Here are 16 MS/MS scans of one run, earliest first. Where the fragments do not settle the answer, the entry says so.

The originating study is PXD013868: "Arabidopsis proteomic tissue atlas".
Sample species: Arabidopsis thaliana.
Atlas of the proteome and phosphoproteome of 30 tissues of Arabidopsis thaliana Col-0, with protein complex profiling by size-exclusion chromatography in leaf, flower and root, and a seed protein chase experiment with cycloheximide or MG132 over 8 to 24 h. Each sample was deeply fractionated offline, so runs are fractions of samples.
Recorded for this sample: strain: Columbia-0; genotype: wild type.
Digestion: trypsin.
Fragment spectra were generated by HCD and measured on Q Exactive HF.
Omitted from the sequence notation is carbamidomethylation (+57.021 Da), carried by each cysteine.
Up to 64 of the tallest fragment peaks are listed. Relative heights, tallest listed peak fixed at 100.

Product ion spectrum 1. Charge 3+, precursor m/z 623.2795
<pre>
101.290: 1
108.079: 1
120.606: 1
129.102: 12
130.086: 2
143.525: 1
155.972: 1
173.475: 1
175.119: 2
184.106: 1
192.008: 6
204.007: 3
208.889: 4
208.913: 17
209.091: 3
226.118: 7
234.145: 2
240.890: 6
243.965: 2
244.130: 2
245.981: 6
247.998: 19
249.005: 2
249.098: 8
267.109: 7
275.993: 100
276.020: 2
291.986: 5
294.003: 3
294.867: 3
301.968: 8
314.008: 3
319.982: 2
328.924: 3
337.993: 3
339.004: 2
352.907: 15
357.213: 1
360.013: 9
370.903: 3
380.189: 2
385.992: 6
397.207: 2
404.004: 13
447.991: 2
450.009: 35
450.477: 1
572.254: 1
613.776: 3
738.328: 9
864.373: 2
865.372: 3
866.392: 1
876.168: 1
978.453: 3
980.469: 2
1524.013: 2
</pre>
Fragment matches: [(234.145, "y(2)"), (397.207, "y(3)"), (738.328, "y(6)"), (980.469, "y(8)"), (244.130, "b(2)"), (357.213, "b(3)"), (129.102, "y(1)-H2O"), (130.086, "y(1)-NH3"), (226.118, "b(2)-H2O")]
Peptide: DKLDEGDN[Deamidated]NKPEDYSK
P(correct): 65%
Runners-up: DKLDEGDNNKPEDYSK with an M+1 precursor (confidence 15%); DKLDEGDNN[Deamidated]KPEDYSK (confidence 5%)
The 1 Da shift has two readings: isotope or deamidation.

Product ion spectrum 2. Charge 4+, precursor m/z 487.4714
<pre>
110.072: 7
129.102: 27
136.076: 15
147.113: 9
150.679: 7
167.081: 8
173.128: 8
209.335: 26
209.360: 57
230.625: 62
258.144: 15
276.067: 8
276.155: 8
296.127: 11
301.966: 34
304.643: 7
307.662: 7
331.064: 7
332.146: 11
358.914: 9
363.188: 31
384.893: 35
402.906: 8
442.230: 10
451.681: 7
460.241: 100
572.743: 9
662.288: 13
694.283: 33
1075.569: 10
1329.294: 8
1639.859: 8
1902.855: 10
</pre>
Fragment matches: [(147.113, "y(1)"), (276.155, "y(2)"), (363.188, "y(3)"), (460.241, "y(4)"), (230.625, "y(4)++"), (572.743, "b(9)++"), (694.283, "b(12)++"), (129.102, "y(1)-H2O"), (258.144, "y(2)-H2O"), (442.230, "y(4)-H2O"), (110.072, "imm. H"), (136.076, "imm. Y")]
Peptide: STLM[Oxidation]HHYEEEGGVPSEK with an M+1 precursor
P(correct): 90%

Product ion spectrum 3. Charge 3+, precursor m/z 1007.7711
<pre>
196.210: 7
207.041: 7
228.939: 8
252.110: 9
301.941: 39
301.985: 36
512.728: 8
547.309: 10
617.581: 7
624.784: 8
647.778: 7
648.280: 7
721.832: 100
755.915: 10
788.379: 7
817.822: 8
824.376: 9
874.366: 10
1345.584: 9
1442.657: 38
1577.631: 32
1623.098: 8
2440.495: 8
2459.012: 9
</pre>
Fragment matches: [(624.784, "y(10)++"), (1345.584, "y(11)"), (1442.657, "y(12)"), (721.832, "y(12)++"), (252.110, "b(2)"), (1577.631, "b(15)"), (512.728, "b(10)-H2O++")]
Peptide: NHLSDTEASSSTTMDPPPVQEM[Oxidation]NTEER with an M+2 precursor
P(correct): 60%

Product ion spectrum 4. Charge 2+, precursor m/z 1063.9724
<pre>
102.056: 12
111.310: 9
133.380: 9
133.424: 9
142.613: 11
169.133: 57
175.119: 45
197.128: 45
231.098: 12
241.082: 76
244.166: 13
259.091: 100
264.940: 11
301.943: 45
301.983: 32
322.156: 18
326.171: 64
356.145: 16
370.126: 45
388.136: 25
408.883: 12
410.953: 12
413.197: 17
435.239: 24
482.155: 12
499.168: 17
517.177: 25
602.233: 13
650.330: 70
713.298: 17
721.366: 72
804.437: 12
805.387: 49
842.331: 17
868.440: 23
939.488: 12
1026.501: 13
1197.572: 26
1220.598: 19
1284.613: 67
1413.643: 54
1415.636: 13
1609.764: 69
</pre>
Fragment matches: [(175.119, "y(1)"), (322.156, "y(2)"), (435.239, "y(3)"), (650.330, "y(5)"), (721.366, "y(6)"), (868.440, "y(7)"), (1026.501, "y(9)"), (1197.572, "y(11)"), (1284.613, "y(12)"), (1413.643, "y(13)"), (1609.764, "y(15)"), (805.387, "y(15)++"), (259.091, "b(2)"), (388.136, "b(3)"), (517.177, "b(4)"), (713.298, "b(6)"), (842.331, "b(7)"), (804.437, "y(7)-CH4SO"), (1220.598, "y(12)-CH4SO"), (241.082, "b(2)-H2O"), (370.126, "b(3)-H2O"), (499.168, "b(4)-H2O"), (102.056, "a(1)"), (231.098, "a(2)"), (169.133, "int(PV-CO)"), (197.128, "int(PV)"), (326.171, "int(EPV)"), (356.145, "int(EEP)")]
Peptide: EEEEPVESGNSAFASQLM[Oxidation]R with an M+1 precursor
P(correct): 99%

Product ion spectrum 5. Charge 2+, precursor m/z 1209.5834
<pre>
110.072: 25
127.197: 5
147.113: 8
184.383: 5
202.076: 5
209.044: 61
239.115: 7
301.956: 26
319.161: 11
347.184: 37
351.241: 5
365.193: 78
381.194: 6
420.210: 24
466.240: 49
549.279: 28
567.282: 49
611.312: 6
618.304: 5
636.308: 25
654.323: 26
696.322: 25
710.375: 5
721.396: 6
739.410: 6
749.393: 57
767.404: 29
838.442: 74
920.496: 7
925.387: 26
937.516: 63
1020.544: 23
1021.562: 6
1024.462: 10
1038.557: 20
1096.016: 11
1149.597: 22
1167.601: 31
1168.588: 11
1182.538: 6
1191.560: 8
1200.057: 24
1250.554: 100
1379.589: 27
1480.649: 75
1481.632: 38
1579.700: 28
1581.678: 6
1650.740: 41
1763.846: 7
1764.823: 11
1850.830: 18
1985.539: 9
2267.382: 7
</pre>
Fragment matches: [(147.113, "y(1)"), (319.161, "y(3)"), (420.210, "y(4)"), (696.322, "y(6)"), (925.387, "y(8)"), (1024.462, "y(9)"), (1250.554, "y(11)"), (1379.589, "y(12)"), (1480.649, "y(13)"), (1579.700, "y(14)"), (1650.740, "y(15)"), (1763.846, "y(16)"), (365.193, "b(3)"), (466.240, "b(4)"), (567.282, "b(5)"), (654.323, "b(6)"), (767.404, "b(7)"), (838.442, "b(8)"), (937.516, "b(9)"), (1038.557, "b(10)"), (1167.601, "b(11)"), (347.184, "b(3)-H2O"), (549.279, "b(5)-H2O"), (636.308, "b(6)-H2O"), (749.393, "b(7)-H2O"), (920.496, "b(9)-NH3"), (1020.544, "b(10)-H2O"), (1149.597, "b(11)-H2O"), (739.410, "a(7)"), (1200.057, "prec-H2O++"), (239.115, "int(HT)"), (110.072, "imm. H")]
Peptide: NIHTTSLAVTEPEVNDEFTGDK with an M+1 precursor
P(correct): 99%

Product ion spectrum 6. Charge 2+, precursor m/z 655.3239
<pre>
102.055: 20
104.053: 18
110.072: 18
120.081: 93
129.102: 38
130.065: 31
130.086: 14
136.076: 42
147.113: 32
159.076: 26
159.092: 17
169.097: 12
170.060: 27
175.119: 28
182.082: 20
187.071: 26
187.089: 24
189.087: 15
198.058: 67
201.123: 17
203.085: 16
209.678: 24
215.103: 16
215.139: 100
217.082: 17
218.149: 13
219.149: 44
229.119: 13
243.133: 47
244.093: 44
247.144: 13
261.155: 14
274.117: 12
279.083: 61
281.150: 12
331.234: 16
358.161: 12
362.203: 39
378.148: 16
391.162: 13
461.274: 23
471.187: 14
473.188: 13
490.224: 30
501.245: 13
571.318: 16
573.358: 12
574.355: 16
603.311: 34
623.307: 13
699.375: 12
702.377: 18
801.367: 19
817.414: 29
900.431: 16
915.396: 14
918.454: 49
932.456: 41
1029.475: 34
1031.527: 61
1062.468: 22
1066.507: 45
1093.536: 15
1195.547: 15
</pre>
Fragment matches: [(147.113, "y(1)"), (261.155, "y(2)"), (362.203, "y(3)"), (461.274, "y(4)"), (574.355, "y(5)"), (1066.507, "y(9)"), (1195.547, "y(10)"), (243.133, "b(2)"), (358.161, "b(3)"), (473.188, "b(4)"), (129.102, "y(1)-H2O"), (130.086, "y(1)-NH3"), (215.139, "a(2)"), (102.055, "imm. E"), (120.081, "imm. F")]
Peptide: LEDDFDIVTNK with an M+1 precursor
P(correct): 99%

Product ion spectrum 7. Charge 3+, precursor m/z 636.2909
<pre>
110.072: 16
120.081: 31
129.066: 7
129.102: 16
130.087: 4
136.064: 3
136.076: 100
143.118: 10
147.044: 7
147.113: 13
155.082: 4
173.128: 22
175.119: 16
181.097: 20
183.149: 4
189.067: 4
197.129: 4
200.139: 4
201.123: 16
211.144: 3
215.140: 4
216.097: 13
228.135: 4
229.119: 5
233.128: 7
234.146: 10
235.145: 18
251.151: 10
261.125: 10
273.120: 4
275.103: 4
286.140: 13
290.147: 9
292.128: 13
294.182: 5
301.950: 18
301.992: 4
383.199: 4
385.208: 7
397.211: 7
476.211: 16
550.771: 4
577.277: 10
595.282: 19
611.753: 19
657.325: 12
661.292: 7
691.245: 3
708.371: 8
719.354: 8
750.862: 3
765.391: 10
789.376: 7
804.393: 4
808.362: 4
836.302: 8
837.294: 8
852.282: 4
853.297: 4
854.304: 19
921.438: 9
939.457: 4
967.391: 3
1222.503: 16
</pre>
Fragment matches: [(147.113, "y(1)"), (234.146, "y(2)"), (397.211, "y(3)"), (657.325, "y(5)"), (804.393, "y(6)"), (292.128, "b(2)"), (129.102, "y(1)-H2O"), (130.087, "y(1)-NH3"), (275.103, "b(2)-NH3"), (286.140, "int(N[Deamidated]LG)"), (110.072, "imm. H"), (120.081, "imm. F"), (136.076, "imm. Y")]
Peptide: YQN[Deamidated]LGCHDIFPYYSK with an M+1 precursor
P(correct): 65%
Runners-up: YQNLGCHDIFPYYSK with an M+2 precursor (confidence 20%)
The 1 Da shift has two readings: isotope or deamidation.

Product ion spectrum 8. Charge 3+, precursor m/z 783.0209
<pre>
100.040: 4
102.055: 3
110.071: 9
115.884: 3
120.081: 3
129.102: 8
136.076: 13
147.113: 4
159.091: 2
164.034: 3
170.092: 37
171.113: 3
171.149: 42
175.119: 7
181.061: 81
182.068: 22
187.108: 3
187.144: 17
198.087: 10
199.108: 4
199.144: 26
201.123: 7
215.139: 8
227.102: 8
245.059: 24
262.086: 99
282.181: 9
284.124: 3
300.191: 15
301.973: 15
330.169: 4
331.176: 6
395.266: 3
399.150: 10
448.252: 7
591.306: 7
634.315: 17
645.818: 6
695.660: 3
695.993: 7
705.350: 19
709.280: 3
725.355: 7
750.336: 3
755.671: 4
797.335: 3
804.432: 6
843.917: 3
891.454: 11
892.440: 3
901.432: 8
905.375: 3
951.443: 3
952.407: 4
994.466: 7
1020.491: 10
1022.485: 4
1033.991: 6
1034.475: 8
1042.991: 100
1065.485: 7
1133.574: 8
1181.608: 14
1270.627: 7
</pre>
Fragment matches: [(175.119, "y(1)"), (448.252, "y(4)"), (634.315, "y(6)"), (705.350, "y(7)"), (804.432, "y(8)"), (891.454, "y(9)"), (1020.491, "y(10)"), (1133.574, "y(11)"), (1270.627, "y(12)"), (843.917, "y(16)++"), (901.432, "y(17)++"), (994.466, "y(19)++"), (1042.991, "y(20)++"), (695.660, "y(20)+++"), (262.086, "b(2)"), (1033.991, "y(20)-H2O++"), (1034.475, "y(20)-NH3++"), (198.087, "b(2)-CH4SO"), (245.059, "b(2)-NH3"), (171.113, "int(VA)"), (187.108, "int(SV)"), (201.123, "int(SL)"), (284.124, "int(PGE)"), (330.169, "int(LSE)"), (399.150, "int(PGED)"), (102.055, "imm. E"), (110.071, "imm. H"), (695.993, "y(20)+++ 13C")]
Peptide: NM[Oxidation]PGEDSLSEHLESVAGEATTR with an M+1 precursor
P(correct): 99%

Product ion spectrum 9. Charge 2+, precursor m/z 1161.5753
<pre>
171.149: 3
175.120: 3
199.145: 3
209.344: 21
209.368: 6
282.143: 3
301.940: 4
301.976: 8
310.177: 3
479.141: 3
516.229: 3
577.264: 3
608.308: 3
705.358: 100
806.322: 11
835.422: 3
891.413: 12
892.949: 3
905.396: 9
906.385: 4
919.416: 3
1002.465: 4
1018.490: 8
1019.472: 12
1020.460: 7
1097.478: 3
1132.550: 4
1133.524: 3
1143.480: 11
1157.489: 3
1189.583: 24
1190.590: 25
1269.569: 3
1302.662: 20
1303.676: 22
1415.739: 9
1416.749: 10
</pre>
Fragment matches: [(310.177, "y(2)"), (608.308, "y(5)"), (705.358, "y(6)"), (891.413, "y(8)"), (1019.472, "y(9)"), (1132.550, "y(10)"), (1189.583, "y(11)"), (1302.662, "y(12)"), (1415.739, "y(13)"), (199.145, "b(2)"), (806.322, "b(7)"), (905.396, "b(8)"), (1018.490, "b(9)"), (1002.465, "y(9)-NH3"), (171.149, "a(2)"), (282.143, "int(PPS)"), (479.141, "int(DM[Oxidation]TD)"), (1190.590, "y(11) 13C"), (1303.676, "y(12) 13C"), (1416.749, "y(13) 13C")]
Peptide: VVEDM[Oxidation]TDVILGLQGEPPSNYK with an M+2 precursor
P(correct): 99%

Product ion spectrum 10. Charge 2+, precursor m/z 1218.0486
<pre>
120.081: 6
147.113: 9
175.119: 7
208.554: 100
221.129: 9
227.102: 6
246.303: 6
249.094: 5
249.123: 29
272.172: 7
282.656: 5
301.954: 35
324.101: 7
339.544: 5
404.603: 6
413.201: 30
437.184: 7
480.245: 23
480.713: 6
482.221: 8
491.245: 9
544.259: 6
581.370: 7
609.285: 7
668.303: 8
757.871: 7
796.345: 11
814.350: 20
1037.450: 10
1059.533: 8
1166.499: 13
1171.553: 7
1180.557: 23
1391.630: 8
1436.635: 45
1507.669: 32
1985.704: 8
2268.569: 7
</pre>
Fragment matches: [(147.113, "y(1)"), (480.245, "y(4)"), (609.285, "y(5)"), (1037.450, "y(9)"), (1166.499, "y(10)"), (1436.635, "y(13)"), (1507.669, "y(14)"), (249.123, "b(2)"), (491.245, "b(4)"), (814.350, "b(6)"), (796.345, "b(6)-H2O"), (221.129, "a(2)"), (324.101, "int(CY)"), (437.184, "int(CYI)"), (120.081, "imm. F")]
Peptide: TFIECYIAGNVENNEAESM[Oxidation]VK with an M+1 precursor
P(correct): 99%

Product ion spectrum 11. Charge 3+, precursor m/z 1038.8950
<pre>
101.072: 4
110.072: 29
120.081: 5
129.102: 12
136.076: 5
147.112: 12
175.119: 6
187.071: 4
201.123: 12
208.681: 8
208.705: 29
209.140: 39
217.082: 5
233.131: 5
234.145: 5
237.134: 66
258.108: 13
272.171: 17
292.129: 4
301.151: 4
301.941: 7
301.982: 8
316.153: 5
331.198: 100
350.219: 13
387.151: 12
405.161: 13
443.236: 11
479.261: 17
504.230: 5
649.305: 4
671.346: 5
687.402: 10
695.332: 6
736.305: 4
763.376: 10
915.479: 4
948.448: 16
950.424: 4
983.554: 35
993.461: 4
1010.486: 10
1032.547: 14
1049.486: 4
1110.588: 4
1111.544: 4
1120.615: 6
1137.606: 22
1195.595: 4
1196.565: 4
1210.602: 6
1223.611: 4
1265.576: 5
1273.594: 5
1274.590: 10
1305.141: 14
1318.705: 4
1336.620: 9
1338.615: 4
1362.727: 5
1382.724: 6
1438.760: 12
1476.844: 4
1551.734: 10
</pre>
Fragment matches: [(147.112, "y(1)"), (234.145, "y(2)"), (331.198, "y(3)"), (983.554, "y(10)"), (1120.615, "y(11)"), (1362.727, "y(13)"), (1438.760, "y(28)++"), (237.134, "b(2)"), (350.219, "b(3)"), (479.261, "b(4)"), (695.332, "b(6)"), (1010.486, "b(9)"), (1111.544, "b(10)"), (1210.602, "b(11)"), (129.102, "y(1)-H2O"), (1382.724, "b(27)-H2O++"), (209.140, "a(2)"), (1032.547, "prec-NH3+++"), (201.123, "int(SI)"), (217.082, "int(ES)"), (316.153, "int(SID)"), (110.072, "imm. H")]
Peptide: HVLESESIDTVGTVGILELHPGAINSIPSK with an M+2 precursor
P(correct): 90%

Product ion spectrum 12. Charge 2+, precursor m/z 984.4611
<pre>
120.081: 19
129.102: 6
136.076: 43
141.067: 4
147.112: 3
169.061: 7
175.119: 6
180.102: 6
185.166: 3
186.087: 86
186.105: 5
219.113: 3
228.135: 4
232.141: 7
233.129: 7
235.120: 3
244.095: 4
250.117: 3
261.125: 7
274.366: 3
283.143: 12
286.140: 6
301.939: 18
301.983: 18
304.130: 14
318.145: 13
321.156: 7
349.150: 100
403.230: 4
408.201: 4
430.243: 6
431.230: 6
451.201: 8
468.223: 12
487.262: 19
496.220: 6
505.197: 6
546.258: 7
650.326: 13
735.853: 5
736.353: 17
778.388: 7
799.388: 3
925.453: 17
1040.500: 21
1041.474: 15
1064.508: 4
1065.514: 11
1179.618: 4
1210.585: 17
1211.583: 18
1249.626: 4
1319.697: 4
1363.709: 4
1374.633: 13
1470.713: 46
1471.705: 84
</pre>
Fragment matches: [(175.119, "y(1)"), (232.141, "y(2)"), (430.243, "y(4)"), (487.262, "y(5)"), (650.326, "y(6)"), (778.388, "y(7)"), (925.453, "y(8)"), (1210.585, "y(11)"), (1470.713, "y(13)"), (735.853, "y(13)++"), (186.087, "b(2)"), (349.150, "b(3)"), (496.220, "b(4)"), (1041.474, "b(9)"), (169.061, "b(2)-NH3"), (321.156, "a(3)"), (468.223, "a(4)"), (233.129, "int(PY-CO)"), (261.125, "int(PY)"), (286.140, "int(GID)"), (318.145, "int(PYG)"), (431.230, "int(PYGI)"), (546.258, "int(PYGID)"), (120.081, "imm. F"), (136.076, "imm. Y"), (736.353, "y(13)++ 13C"), (1211.583, "y(11) 13C"), (1471.705, "y(13) 13C")]
Peptide: ANYFPYGIDFQYGPTGR with an M+2 precursor
P(correct): 99%

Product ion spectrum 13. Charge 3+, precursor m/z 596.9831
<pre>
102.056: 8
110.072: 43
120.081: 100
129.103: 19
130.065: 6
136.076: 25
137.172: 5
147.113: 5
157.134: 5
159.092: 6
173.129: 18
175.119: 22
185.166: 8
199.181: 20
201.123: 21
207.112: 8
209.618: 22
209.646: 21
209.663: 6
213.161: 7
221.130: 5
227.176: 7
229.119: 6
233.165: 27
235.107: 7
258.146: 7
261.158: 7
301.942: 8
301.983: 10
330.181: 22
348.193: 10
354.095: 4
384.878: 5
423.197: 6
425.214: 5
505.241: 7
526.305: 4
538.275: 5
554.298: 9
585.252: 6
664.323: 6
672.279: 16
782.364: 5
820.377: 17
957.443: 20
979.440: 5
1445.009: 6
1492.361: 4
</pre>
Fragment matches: [(175.119, "y(1)"), (505.241, "y(4)"), (820.377, "y(7)"), (957.443, "y(8)"), (664.323, "y(12)++"), (201.123, "b(2)"), (348.193, "b(3)"), (330.181, "b(3)-H2O"), (173.129, "a(2)"), (185.166, "int(IV-CO)"), (207.112, "int(SF-CO)"), (213.161, "int(IV)"), (229.119, "int(LD)"), (233.165, "int(FI-CO)"), (235.107, "int(SF)"), (258.146, "int(VSA)"), (261.158, "int(FI)"), (110.072, "imm. H"), (120.081, "imm. F")]
Peptide: ISFIVSAIHSLDQSDR with an M+1 precursor
P(correct): 90%

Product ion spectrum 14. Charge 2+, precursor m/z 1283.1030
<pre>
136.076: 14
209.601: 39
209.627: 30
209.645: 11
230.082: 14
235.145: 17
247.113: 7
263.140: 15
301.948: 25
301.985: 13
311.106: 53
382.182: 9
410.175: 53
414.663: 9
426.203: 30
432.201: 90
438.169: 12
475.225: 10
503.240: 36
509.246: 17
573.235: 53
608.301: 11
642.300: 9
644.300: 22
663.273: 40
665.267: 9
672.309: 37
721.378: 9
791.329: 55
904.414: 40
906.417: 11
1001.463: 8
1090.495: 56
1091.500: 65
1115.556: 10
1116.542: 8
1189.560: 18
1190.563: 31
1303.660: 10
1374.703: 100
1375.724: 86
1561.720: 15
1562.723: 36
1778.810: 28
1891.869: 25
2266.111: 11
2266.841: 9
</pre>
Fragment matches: [(432.201, "y(3)"), (503.240, "y(4)"), (663.273, "y(5)"), (791.329, "y(6)"), (904.414, "y(7)"), (1090.495, "y(8)"), (1189.560, "y(9)"), (1561.720, "y(13)"), (263.140, "b(2)"), (426.203, "b(3)"), (573.235, "b(4)"), (672.309, "b(5)"), (1001.463, "b(8)"), (235.145, "a(2)"), (410.175, "int(VYM[Oxidation])"), (475.225, "int(M[Oxidation]VLD)"), (509.246, "int(VYM[Oxidation]V)"), (136.076, "imm. Y"), (1091.500, "y(8) 13C"), (1190.563, "y(9) 13C"), (1562.723, "y(13) 13C")]
Peptide: YVYM[Oxidation]VLDTGSDIVWLQCAPCR with an M+3 precursor
P(correct): 99%

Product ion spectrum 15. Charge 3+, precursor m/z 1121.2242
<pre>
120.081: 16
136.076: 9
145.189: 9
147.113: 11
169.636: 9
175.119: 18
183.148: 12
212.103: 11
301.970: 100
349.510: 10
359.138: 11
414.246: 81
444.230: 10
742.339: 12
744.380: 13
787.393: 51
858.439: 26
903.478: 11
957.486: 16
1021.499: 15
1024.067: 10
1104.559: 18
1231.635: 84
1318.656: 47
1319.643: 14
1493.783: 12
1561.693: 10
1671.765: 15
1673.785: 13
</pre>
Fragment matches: [(175.119, "y(1)"), (787.393, "y(7)"), (858.439, "y(8)"), (1021.499, "y(9)"), (1231.635, "y(11)"), (1318.656, "y(12)"), (212.103, "b(2)"), (359.138, "b(3)"), (120.081, "imm. F"), (136.076, "imm. Y")]
Peptide: NPM[Oxidation]GFLLEAIHSAGYSGPLASPLYAPESALDR with an M+1 precursor
P(correct): 90%

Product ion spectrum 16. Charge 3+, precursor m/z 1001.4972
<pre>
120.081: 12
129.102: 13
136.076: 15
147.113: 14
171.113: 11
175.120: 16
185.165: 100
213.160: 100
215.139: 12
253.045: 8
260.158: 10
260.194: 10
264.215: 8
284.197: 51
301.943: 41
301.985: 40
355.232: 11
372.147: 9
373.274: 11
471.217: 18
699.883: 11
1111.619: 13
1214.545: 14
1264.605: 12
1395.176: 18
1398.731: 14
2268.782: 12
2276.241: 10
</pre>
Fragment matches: [(147.113, "y(1)"), (260.194, "y(2)"), (373.274, "y(3)"), (1111.619, "y(10)"), (1398.731, "y(13)"), (699.883, "y(13)++"), (1395.176, "y(26)++"), (213.160, "b(2)"), (284.197, "b(3)"), (355.232, "b(4)"), (129.102, "y(1)-H2O"), (185.165, "a(2)"), (171.113, "int(VA)"), (215.139, "int(TI)")]
Peptide: IVAANDDDSMELN[Deamidated]TISSIHDSTLGQLLK with an M+1 precursor
P(correct): 40%
Runners-up: IVAAN[Deamidated]DDDSMELNTISSIHDSTLGQLLK with an M+1 precursor (confidence 40%); IVAANDDDSMELNTISSIHDSTLGQLLK with an M+2 precursor (confidence 10%)
The 1 Da shift has two readings: isotope or deamidation.